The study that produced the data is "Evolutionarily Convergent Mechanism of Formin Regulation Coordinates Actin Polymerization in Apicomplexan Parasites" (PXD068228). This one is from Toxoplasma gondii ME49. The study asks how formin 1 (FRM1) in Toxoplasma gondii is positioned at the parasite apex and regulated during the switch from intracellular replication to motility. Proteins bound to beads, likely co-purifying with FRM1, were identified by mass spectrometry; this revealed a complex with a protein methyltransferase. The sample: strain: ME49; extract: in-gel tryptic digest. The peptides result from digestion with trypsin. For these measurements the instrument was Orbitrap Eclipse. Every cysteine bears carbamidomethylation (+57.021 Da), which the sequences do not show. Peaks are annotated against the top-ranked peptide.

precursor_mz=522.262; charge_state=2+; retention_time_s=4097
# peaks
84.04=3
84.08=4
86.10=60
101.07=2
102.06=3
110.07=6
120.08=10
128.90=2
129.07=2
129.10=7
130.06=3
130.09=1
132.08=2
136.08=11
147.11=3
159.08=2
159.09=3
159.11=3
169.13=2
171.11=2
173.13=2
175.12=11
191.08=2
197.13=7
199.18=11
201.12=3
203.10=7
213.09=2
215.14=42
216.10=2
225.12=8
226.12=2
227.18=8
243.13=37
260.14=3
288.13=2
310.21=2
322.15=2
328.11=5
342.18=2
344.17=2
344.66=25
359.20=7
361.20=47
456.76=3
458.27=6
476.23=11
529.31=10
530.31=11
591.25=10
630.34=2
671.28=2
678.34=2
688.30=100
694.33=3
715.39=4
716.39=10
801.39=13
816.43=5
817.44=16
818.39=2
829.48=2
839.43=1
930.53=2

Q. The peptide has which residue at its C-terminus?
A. Arginine, R.

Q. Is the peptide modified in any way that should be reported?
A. No modification to report.

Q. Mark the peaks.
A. 84.04 = imm. E-H2O, 86.10 = imm. L/I, 102.06 = a(1), 159.09 = imm. W, 175.12 = y(1), 213.09 = int(PD), 215.14 = a(2), 225.12 = b(2)-H2O, 243.13 = b(2), 328.11 = int(PDD), 344.17 = y(2)-NH3, 344.66 = y(5) 2+, 361.20 = y(2), 476.23 = y(3), 591.25 = y(4), 671.28 = y(5)-NH3, 688.30 = y(5), 801.39 = y(6)

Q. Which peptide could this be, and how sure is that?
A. ELIPDDWR
Chance of being right: 0.99
Could also be: -
Probable co-eluting peptide: LLTWAVPSR, charge 2, m/z 521.81; its peaks: 227.18 = b(2), 359.20 = y(3), 458.27 = y(4), 529.31 = y(5), 715.39 = y(6), 816.43 = y(7)